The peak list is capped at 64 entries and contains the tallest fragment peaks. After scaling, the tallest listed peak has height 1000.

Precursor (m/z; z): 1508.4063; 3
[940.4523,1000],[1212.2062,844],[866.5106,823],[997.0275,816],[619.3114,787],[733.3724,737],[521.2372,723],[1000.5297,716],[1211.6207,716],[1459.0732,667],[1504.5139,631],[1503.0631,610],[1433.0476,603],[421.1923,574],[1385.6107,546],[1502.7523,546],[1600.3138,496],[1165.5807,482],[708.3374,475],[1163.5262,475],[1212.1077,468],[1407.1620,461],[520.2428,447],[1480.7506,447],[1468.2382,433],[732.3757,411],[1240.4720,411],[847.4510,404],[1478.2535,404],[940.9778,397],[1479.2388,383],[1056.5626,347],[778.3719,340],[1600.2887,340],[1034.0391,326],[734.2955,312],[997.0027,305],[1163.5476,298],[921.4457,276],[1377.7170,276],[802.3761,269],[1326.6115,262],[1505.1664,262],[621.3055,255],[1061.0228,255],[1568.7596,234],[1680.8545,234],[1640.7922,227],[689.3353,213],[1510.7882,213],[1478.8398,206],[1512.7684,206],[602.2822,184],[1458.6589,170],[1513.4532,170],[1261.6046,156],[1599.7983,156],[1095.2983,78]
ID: DLYQVSNTELYEIFTC(pam)LGELGAIAQVHAENGDIIAQEQTR (0.90)
Calculated mass: 4522.1962 Da
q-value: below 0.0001
Source protein: Dihydropyrimidinase-related protein 3 (DPYSL3, Q14195)
Position in protein: 172-211
Order not fixed by the main ion series: D1-Q4, S6-T8, E9-L10, E12-I13, F14-L20, G21-A22, A24-Q25, V26-I34, A35-R40
Fragment assignments:
y17++: 940.4523
b5: 619.3114
parent-NH3+++: 1502.7523
b4: 520.2428
y6: 732.3757
y27++: 1478.2535
y18++: 997.0027
b10: 1163.5476
b8: 921.4457
b7-H2O: 802.3761
b11: 1326.6115
y20++: 1061.0228
b13: 1568.7596
y15: 1680.8545
b5-NH3: 602.2822

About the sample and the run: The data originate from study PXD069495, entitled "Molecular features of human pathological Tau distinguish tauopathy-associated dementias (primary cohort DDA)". Sample source (organism): Homo sapiens. Experimental condition: material: cerebral cortex; clinical group: chronic traumatic encephalopathy; extract: sarkosyl-insoluble fraction. Digestion: trypsin. Source instrument: timsTOF Pro.